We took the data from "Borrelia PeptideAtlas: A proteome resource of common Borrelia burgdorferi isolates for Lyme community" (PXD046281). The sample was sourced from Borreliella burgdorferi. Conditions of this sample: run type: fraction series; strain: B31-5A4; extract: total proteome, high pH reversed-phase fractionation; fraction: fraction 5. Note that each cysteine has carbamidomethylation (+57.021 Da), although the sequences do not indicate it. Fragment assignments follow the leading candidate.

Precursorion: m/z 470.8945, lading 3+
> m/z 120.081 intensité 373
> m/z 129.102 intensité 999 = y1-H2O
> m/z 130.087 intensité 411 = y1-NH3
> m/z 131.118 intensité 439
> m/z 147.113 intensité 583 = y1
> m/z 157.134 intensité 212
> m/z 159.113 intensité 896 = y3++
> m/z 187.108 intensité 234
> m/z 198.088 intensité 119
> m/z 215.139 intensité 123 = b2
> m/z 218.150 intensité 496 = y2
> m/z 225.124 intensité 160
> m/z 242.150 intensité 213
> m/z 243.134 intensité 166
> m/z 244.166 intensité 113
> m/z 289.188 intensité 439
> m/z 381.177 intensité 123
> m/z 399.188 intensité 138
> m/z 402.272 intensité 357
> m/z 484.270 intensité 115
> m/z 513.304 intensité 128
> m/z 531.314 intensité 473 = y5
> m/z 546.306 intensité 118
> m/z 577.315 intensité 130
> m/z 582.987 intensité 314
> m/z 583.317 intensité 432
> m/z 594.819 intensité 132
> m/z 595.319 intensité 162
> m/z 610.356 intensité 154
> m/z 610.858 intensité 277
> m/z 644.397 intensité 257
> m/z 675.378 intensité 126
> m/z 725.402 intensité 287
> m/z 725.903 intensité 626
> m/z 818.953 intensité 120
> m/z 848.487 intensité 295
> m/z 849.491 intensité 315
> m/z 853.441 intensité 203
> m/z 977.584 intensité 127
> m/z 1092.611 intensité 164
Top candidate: TLY(+79.97)T(+79.97)IKVN(+0.98)VAK
Est. probability: 0.80
Other contenders: T(+79.97)LYT(+79.97)IKVN(+0.98)VAK - 0.15; T(+79.97)LY(+79.97)TIKVN(+0.98)VAK - 0.05